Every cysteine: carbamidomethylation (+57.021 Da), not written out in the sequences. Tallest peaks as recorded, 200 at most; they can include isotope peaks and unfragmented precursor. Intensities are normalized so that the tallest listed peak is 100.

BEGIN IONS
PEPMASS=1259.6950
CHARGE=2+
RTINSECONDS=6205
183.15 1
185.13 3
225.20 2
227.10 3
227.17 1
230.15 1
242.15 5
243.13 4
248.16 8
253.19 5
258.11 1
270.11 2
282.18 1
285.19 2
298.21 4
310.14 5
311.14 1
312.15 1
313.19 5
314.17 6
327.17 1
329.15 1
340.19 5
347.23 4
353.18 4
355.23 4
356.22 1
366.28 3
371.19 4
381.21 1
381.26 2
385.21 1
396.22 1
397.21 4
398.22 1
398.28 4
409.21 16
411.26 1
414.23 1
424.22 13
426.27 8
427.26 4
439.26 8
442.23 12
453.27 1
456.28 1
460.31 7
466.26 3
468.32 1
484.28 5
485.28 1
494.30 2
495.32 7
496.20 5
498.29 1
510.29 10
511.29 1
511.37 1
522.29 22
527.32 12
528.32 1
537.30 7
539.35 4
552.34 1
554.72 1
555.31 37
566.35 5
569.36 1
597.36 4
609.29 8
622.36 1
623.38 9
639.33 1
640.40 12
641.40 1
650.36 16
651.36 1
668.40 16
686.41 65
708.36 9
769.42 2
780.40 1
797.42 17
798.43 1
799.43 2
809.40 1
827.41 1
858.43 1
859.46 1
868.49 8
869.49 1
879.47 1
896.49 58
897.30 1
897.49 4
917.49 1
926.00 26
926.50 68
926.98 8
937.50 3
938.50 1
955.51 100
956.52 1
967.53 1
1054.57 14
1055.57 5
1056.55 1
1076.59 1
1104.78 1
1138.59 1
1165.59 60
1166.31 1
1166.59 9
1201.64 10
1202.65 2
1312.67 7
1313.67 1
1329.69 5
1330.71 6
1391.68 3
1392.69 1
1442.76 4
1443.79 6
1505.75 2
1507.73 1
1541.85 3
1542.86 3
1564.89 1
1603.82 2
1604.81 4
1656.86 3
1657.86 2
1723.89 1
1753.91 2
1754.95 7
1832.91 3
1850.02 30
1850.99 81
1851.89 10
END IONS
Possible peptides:
1) ALLEAGLPPDVIQFVPGDPELVTK	0.99
PTMs: none; Mass error: +1.0 ppm; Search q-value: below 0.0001; Protein: Multifunctional fusion protein (SMACR_02805, A0A8S9A1V2); Taxon: Sordaria macrospora; Measured neutral mass: 2517.375 Da; Order not shown by the fragments: A1-L2, P8-D10, I12-Q13, P16-D18, P19-E20, T23-K24
Peak identities:
ion	m/z
y_2	248.16
y_3	347.23
y_4	460.31
y_6	686.41
y_9	955.51
y_10	1054.57
y_11	1201.64
y_14	1541.85
y_17	1850.99
y_17^2	926.00
b_2	185.13
b_3	298.21
b_4	427.26
b_5	498.29
b_6	555.31
b_7	668.40
b_11	1076.59
y_2-H2O	230.15
y_9-H2O	937.50
y_12-NH3	1312.67
y_17-NH3^2	917.49
b_6-H2O	537.30
a_6	527.32
a_7	640.40
int(PE)	227.10
int(LL)	227.17
int(IQ)	242.15
int(LE)	243.13
int(EAG)	258.11
int(PGD)	270.11
int(PPD)	310.14
int(LEA)	314.17
int(PEL)	340.19
int(LLE)	356.22
int(LEAG)	371.19
int(PPDV)	409.21
int(PELV)	439.26
int(PGDPE)	496.20
int(PPDVI)	522.29
int(PGDPEL)	609.29
a_6+i	528.32
a_7+i	641.40
y_9-H2O+i	938.50
y_9+i	956.52
y_10+i	1055.57
y_11+i	1202.65
y_12-NH3+i	1313.67
y_14+i	1542.86

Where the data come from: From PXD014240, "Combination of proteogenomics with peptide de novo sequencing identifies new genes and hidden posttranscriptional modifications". The biological material was derived from Sordaria macrospora. The sample: strain: R19027 (wild type); genotype: wild type; genome: PRJNA391581; material: mycelium; time: 7 days; medium: BMM liquid medium; method: trypsin digestion, pH 8. The protease here was trypsin.